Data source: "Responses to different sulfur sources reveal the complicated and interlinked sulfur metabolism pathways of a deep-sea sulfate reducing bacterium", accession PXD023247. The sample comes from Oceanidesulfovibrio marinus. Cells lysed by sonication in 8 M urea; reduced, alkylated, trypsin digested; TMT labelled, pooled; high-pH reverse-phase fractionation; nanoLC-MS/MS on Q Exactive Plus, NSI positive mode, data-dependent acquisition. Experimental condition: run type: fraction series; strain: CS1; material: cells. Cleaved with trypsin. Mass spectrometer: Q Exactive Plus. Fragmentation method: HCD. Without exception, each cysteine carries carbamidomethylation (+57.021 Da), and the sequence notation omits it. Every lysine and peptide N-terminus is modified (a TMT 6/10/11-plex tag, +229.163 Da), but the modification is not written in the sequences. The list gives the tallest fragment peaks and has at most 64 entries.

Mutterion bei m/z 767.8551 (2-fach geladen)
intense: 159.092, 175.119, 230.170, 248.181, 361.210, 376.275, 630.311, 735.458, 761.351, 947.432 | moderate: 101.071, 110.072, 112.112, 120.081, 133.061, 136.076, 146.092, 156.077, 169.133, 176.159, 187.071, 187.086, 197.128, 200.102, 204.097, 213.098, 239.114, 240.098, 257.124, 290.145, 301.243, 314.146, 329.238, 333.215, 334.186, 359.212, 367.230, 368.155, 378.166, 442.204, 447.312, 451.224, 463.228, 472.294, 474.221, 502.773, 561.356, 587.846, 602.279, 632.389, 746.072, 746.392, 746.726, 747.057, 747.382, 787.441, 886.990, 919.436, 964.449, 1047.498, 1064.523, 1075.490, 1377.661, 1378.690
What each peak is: 101.071: immonium Q, 133.061: y1, 159.092: immonium W, 187.071: y2-NH3, 204.097: y2, 230.170: whole tag, 314.146: y3-H2O, 333.215: a1, 361.210: b1, 442.204: y4-H2O, 630.311: b4, 761.351: b5, 919.436: a6, 947.432: b6, 1047.498: a7, 1075.490: b7
Possible peptides:
1. MPGDMWQQQAN, 99%
PTMs: only the fixed ones
Elemental formula: C62[13C]4H100N17[15N]O20S2
Calculated monoisotopic mass: 1533.6907 Da
Error: +3.2 ppm
Matched intensity: 39%
Bond coverage: 7 of 10
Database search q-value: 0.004
Source protein: 1,4-alpha-glucan branching enzyme GlgB (glgB, A0A6P1ZLC7)
Location: 447-457
Organism: Oceanidesulfovibrio marinus
Precursor neutral mass: 1533.696 Da
Cleavage: one end was not made by the enzyme